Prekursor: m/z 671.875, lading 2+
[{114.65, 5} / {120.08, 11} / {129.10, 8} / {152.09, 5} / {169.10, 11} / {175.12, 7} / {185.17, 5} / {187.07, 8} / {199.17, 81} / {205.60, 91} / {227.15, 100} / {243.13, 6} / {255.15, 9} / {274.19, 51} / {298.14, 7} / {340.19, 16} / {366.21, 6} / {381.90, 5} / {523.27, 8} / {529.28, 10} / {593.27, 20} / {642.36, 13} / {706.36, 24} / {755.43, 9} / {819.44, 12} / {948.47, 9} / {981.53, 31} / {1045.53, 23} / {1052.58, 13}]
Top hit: IIAPELIGM(+15.99)DVR
Confidence in the match: 99%
Calculated mass: 1341.7326 Da
Bonds covered: 7 of 11
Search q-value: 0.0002
Labelled peaks: 175.12: y1, 274.19: y2, 298.14: int. APE, 340.19: int. PEL, 523.27: y9(2+), 529.28: y5-CH4SO, 593.27: y5, 642.36: y6-CH4SO, 706.36: y6, 755.43: y7-CH4SO, 819.44: y7, 948.47: y8, 981.53: y9-CH4SO, 1045.53: y9

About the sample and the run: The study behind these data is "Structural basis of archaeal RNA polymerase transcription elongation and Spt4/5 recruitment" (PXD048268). The analysed material came from Pyrococcus furiosus. Conditions of this sample: strain: HisOnly; material: His-tag affinity eluate from cell lysate; genotype: plasmid expressing 6xHis-tag only; treatment: pulldown bait: His-tag only (control); time: 12 hours growth; medium: half-strength SME with yeast extract, peptone, pyruvate; setting: 95 °C, anaerobic. Proteolysis: trypsin. Spectra were acquired on Q Exactive HF.